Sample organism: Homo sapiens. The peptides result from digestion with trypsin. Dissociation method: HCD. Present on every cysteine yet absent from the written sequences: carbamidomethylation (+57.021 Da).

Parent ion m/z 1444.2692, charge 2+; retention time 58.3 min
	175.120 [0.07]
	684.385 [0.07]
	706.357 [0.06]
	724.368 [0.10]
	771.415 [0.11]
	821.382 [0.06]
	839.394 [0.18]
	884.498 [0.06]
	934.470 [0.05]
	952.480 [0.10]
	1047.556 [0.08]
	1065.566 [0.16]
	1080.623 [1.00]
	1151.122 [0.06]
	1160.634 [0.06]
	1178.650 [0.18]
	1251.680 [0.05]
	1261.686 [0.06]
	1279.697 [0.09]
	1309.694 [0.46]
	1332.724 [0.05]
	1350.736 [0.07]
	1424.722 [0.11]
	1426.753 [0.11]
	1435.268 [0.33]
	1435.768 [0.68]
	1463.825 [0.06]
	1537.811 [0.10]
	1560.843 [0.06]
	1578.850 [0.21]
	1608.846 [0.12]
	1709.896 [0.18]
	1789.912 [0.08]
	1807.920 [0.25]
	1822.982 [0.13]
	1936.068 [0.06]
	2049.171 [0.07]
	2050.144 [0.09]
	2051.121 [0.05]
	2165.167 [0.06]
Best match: EKETVHDLLLTALDGGDPVLSGTTHIR (confidence 99%)
Chemical formula: C125H207N35O43
Mass error: +5.2 ppm
Taxon: Homo sapiens
Measured neutral mass: 2886.524 Da
Fragment ions:
	175.120 [0.07] y1
	684.385 [0.07] y6
	706.357 [0.06] b6-H2O
	724.368 [0.10] b6
	771.415 [0.11] y7
	821.382 [0.06] b7-H2O
	839.394 [0.18] b7
	884.498 [0.06] y8
	934.470 [0.05] b8-H2O
	952.480 [0.10] b8
	1047.556 [0.08] b9-H2O
	1065.566 [0.16] b9
	1080.623 [1.00] y10
	1151.122 [0.06] y22++
	1160.634 [0.06] b10-H2O
	1178.650 [0.18] b10
	1251.680 [0.05] unassigned
	1261.686 [0.06] b11-H2O
	1279.697 [0.09] b11
	1309.694 [0.46] y13
	1332.724 [0.05] b12-H2O
	1350.736 [0.07] b12
	1424.722 [0.11] y14
	1426.753 [0.11] unassigned
	1435.268 [0.33] parent-H2O++
	1435.768 [0.68] parent-NH3++
	1463.825 [0.06] b13
	1537.811 [0.10] y15
	1560.843 [0.06] b14-H2O
	1578.850 [0.21] b14
	1608.846 [0.12] y16
	1709.896 [0.18] y17
	1789.912 [0.08] b17-H2O
	1807.920 [0.25] b17
	1822.982 [0.13] y18
	1936.068 [0.06] y19
	2049.171 [0.07] unassigned
	2050.144 [0.09] unassigned
	2051.121 [0.05] unassigned
	2165.167 [0.06] unassigned